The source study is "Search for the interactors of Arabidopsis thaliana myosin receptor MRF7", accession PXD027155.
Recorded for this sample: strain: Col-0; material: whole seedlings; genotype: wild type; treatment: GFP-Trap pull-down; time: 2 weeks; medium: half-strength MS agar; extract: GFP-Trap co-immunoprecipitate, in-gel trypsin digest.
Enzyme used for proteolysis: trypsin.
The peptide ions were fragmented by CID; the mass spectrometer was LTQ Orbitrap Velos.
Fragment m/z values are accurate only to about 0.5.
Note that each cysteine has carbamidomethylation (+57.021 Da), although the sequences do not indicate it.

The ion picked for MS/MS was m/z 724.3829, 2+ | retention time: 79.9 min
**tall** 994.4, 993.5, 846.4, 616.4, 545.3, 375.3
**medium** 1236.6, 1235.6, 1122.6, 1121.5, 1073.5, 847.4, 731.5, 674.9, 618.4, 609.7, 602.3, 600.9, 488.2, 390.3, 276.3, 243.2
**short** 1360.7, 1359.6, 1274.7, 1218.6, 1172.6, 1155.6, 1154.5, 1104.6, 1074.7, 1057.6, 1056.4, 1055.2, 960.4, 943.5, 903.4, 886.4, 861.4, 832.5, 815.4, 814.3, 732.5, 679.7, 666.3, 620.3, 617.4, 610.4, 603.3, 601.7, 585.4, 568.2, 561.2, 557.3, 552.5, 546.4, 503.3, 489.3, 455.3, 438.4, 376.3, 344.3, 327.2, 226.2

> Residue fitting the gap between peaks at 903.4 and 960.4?
A gap of 57.0 fits glycine (G), residue mass 57.0.

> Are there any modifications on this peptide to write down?
No reportable modification.

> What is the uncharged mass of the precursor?
Subtract 1.00728 from the m/z and multiply the result by 2: 1446.751 Da.

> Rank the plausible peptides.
{"DDLFNINAGIVRT": 0.99}

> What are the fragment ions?
mz,ion
276.3,y2
375.3,y3
376.3,y3 iso1
488.2,y4
489.3,y4 iso1
545.3,y5
546.4,y5 iso1
609.7,y11²⁺
616.4,y6
617.4,y6 iso1
814.3,b7-H2O
832.5,b7
886.4,b8-NH3
903.4,b8
943.5,b9-NH3
960.4,b9
1056.4,b10-NH3
1073.5,b10
1074.7,b10 iso1
1104.6,y10
1154.5,b11-H2O
1155.6,b11-NH3
1172.6,b11

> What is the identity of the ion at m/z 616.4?
The ion at m/z 616.4 is y6, corresponding to the last 6 residues (AGIVRT), charge 1+.